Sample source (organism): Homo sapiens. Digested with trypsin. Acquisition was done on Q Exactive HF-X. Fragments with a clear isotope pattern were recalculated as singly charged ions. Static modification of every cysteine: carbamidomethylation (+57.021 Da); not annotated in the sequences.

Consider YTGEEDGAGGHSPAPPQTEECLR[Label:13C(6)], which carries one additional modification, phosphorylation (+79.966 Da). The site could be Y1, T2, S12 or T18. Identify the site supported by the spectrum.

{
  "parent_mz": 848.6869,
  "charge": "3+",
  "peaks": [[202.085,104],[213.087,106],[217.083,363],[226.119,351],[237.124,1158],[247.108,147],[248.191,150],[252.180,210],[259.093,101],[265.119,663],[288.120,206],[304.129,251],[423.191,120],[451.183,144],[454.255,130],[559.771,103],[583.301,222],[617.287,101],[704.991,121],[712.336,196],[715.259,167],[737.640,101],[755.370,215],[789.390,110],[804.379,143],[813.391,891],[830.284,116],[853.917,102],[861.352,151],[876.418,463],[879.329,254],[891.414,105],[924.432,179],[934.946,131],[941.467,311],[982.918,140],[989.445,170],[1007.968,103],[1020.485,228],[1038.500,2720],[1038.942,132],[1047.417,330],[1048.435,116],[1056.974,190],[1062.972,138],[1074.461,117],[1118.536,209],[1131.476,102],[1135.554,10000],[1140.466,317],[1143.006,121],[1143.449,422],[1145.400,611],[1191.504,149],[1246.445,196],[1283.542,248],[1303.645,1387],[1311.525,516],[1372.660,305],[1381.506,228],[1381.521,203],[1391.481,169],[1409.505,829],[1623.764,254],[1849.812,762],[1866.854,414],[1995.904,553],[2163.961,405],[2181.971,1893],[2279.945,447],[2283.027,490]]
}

S12 is the site: YTGEEDGAGGHS[Phospho]PAPPQTEECLR[Label:13C(6)]. Judged by y8 at 1038.500, y9 at 1135.554 and y11 at 1303.645, the fit is to S12 and not to T18. Evidence: b2 at 265.119, y17 at 1849.812 and y21 at 2279.945. Fits S12. Does not fit T2. Modification at S12 explains b2 at 265.119, y17 at 1849.812 and y21 at 2279.945; modification at Y1 does not.

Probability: 99%
Peak assignments: y9 at 1135.55; y8 at 1038.50; y21-H3PO4 at 2181.97; y11 at 1303.65; a2 at 237.12; y6 at 813.39; b14 at 1409.51; y17 at 1849.81; b2 at 265.12; y19-H3PO4 at 1995.90; b14-H3PO4 at 1311.53; y22-H3PO4 at 2283.03; y17-H3PO4^2 at 876.42; y21 at 2279.95; y18-H3PO4 at 1866.85; PQ internal at 226.12; y21^2 at 1140.47; y12-H3PO4 at 1372.66; y15-H3PO4 at 1623.76; b3-H2O at 304.13; y8-H2O at 1020.49; a14 at 1381.51; y4 at 583.30; y13-H3PO4^2 at 755.37; y9-NH3 at 1118.54; TGE internal at 288.12; y5 at 712.34; b14-H2O at 1391.48; b2-H2O at 247.11; b4 at 451.18; y18^2 at 982.92; y20-H3PO4^2 at 1062.97; y3 at 454.26; a4 at 423.19; y9-NH3^2 at 559.77; y21-H2O^2 at 1131.48; EE internal at 259.09